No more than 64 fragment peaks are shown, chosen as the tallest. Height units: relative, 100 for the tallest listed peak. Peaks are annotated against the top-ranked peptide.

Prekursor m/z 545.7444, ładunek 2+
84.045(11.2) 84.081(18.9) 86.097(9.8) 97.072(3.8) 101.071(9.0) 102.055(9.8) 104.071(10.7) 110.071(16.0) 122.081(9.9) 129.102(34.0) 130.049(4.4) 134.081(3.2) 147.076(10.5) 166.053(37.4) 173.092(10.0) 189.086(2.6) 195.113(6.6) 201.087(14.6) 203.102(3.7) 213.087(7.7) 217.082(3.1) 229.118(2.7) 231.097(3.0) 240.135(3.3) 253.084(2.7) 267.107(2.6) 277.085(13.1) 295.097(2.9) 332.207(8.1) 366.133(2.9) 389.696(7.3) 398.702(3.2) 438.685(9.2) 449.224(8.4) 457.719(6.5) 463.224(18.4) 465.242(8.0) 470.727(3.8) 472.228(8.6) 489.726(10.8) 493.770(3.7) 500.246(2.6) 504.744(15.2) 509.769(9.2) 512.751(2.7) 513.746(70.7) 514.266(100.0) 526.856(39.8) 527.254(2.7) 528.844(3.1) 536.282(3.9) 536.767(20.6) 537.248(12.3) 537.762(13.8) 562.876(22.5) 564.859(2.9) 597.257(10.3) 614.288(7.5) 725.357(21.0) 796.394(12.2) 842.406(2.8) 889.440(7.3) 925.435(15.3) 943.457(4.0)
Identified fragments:
| m/z | ion |
|---|---|
| 166.05 | y1 +M[+15.9949] |
| 295.10 | y2 +E |
| 366.13 | y3 +A |
| 597.26 | b5 |
| 725.36 | b6 +K |
| 796.39 | b7 +A |
| 398.70 | b7 2+ |
| 925.44 | b8 +E |
| 463.22 | b8 2+ |
| 231.10 | y2-CH4SO |
| 277.09 | y2-H2O |
| 389.70 | b7-H2O 2+ |
| 84.05 | a1 |
| 213.09 | a2 |
| 513.75 | precursor-CH4SO 2+ |
| 84.08 | imm K-NH3 |
| 101.07 | imm Q |
| 102.06 | imm E |
Proposed peptide: [-17.0265]-QEREAKAEM[+15.9949]
ID confidence: confident, 99%
Formula: C43H71N13O18S; Calculated monoisotopic mass: 1089.4761 Da; Mass error: -1.7 ppm; Share of listed intensity explained: 36%; Cleavages seen: 4 of 8; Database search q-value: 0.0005; Protein match: Coatomer subunit delta (ARCN1, P48444); Protein's organism: Homo sapiens; Measured neutral mass: 1089.474 Da; Order not fixed by the main ion series: Q1-A5

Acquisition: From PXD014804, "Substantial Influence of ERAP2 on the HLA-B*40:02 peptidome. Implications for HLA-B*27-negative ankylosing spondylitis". The sample originates from Homo sapiens. The sample: strain: HMy2.C1R transfected with HLA-B*40:02; material: B lymphoblastoid cells; extract: HLA class I-bound peptides (W6/32 immunoaffinity, acid elution). Digestion protocol: none (no protease). Mass spectrometer Q Exactive, fragmentation HCD.